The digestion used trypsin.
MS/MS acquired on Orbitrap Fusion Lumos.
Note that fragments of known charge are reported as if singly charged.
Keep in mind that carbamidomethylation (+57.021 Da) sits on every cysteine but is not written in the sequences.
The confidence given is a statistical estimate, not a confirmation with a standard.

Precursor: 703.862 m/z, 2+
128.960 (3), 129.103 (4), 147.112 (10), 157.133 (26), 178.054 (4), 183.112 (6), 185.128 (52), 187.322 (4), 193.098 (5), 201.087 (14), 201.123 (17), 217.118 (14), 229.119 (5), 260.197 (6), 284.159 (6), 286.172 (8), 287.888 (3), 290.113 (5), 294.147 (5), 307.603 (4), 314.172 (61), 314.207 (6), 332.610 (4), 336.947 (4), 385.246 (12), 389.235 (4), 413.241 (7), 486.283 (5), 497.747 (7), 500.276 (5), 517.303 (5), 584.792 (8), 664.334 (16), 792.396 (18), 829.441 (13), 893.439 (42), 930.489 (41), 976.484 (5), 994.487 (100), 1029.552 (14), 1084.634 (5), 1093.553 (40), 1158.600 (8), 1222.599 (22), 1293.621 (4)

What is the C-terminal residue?
Lysine [K].

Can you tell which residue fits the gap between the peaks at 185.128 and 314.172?
The gap is 129.044, which matches glutamate (E), residue mass 129.043.

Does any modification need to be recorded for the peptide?
Affirmative: oxidation on M8.

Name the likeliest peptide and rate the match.
LAEVTTQM(ox)QEIK
Estimated probability: 99%

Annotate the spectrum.
147.11 is y1; 260.20 is y2; 389.24 is y3; 517.30 is y4; 664.33 is y5; 792.40 is y6; 893.44 is y7; 994.49 is y8; 497.75 is y8^2; 1093.55 is y9; 1222.60 is y10; 185.13 is b2; 314.17 is b3; 413.24 is b4; 129.10 is y1-H2O; 500.28 is y4-NH3; 829.44 is y7-CH4SO; 930.49 is y8-CH4SO; 976.48 is y8-H2O; 1029.55 is y9-CH4SO; 1158.60 is y10-CH4SO; 157.13 is a2; 286.17 is a3; 385.25 is a4; 183.11 is internal VT-H2O; 201.09 is internal AE; 201.12 is internal VT; 229.12 is internal EV